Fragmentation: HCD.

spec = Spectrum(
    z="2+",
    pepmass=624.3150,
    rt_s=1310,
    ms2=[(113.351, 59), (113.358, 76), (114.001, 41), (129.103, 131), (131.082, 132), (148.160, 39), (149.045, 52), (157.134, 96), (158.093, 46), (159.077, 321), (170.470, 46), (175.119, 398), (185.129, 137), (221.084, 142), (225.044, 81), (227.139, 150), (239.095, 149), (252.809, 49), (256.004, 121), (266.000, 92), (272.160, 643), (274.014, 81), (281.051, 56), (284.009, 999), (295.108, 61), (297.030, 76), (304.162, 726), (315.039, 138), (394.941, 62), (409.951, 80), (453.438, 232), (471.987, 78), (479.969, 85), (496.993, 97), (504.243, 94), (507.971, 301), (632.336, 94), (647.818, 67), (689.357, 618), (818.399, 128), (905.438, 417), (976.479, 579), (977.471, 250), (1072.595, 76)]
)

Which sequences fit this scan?
SAIASEGKAEER
Match confidence: 0.99

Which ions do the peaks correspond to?
y1	175.119
y2	304.162
y4	504.243
y5	632.336
y6	689.357
y7	818.399
y8	905.438
y9	976.479
b2	159.077
b3	272.160
y1-NH3	158.093
a2	131.082
int. AI-CO	157.134
int. AI	185.129